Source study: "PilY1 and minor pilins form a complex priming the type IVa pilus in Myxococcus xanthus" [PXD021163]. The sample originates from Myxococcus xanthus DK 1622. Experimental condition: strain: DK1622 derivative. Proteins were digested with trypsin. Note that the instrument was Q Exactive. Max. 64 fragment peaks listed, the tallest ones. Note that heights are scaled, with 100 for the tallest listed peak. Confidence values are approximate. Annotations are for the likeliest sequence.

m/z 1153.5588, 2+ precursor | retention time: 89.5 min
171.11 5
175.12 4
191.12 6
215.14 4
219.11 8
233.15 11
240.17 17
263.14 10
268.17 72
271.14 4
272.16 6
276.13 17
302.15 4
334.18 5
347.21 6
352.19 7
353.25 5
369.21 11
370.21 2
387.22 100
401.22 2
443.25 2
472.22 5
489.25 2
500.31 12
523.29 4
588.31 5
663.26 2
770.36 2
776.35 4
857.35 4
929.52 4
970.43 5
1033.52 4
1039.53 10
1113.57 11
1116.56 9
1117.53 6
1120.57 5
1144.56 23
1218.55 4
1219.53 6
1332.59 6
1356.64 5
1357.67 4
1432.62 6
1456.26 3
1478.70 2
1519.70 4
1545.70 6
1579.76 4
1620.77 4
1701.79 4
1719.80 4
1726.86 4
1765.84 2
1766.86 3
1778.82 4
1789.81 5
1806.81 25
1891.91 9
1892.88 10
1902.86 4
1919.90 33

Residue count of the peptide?
A total of 22 residues.

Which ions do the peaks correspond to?
233.15: y_2+ +LT
387.22: y_4+ +PG
500.31: y_5+ +L
219.11: b_2+ +AF
276.13: b_3+ +G
489.25: b_5+ +VN
588.31: b_6+ +V
1144.56: b_11+
1356.64: b_13+ +PD
1519.70: b_14+ +Y
1806.81: b_17+ +TGE
1919.90: b_18+ +L
215.14: y_2-H2O+
272.16: y_3-H2O+
369.21: y_4-H2O+
1701.79: y_16-NH3+
472.22: b_5-NH3+
1902.86: b_18-NH3+
191.12: a_2+
1116.56: a_11+
1778.82: a_17+
1891.91: a_18+
171.11: internal GL
268.17: internal LPG
271.14: internal GVN
370.21: internal GVNV
663.26: internal PDYTGE

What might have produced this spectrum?
AFGVNVNTFGHPDYTGELPGLT
Estimated confidence: 99%
Likely co-fragmented peptide: LSLEVWTDGSVSPQDAVAYAAK/2 at m/z 1154.07, with b_4+ 443.25, y_5+ 523.29, y_11+ 1120.57, y_16+ 1579.76, y_17+ 1765.84